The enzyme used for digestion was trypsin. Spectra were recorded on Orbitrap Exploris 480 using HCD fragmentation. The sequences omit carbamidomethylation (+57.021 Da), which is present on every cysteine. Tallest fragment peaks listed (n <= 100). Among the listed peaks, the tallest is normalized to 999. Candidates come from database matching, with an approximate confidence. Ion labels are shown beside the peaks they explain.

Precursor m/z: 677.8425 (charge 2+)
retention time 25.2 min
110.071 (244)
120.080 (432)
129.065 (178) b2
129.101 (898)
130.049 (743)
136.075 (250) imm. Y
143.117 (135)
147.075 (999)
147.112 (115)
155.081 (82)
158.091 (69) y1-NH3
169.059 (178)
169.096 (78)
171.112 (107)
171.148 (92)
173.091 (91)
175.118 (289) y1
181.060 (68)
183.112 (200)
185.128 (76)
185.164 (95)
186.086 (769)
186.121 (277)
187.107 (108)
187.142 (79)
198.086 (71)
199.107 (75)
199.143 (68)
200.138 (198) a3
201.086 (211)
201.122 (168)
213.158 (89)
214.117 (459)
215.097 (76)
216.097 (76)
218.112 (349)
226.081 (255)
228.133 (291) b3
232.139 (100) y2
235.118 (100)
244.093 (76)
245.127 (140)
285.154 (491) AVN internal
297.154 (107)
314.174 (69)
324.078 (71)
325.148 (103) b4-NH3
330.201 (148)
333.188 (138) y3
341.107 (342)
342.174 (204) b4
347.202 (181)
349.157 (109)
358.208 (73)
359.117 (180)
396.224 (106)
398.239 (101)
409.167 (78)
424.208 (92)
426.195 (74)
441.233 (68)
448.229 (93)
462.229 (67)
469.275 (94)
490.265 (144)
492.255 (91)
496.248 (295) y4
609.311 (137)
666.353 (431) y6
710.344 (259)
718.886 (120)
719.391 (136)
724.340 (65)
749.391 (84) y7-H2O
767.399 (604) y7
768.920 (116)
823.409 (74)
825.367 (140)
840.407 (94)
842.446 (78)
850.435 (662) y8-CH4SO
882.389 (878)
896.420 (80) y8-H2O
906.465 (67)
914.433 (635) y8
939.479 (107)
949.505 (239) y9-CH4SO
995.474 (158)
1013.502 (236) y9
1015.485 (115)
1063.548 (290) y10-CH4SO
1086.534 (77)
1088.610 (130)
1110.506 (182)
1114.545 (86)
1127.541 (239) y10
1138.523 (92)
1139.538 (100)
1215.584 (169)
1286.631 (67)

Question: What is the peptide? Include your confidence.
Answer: {"GAVNVM[+15.9949]TGIYTGR": "99%"}

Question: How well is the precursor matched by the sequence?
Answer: The error is -0.5 ppm, given a calculated m/z of 677.8428.

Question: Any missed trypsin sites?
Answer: None.

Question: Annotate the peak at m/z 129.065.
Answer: Identity of m/z 129.065: b2 - the first 2 residues (GA), charge 1+.

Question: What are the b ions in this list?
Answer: b2, b3 and b4.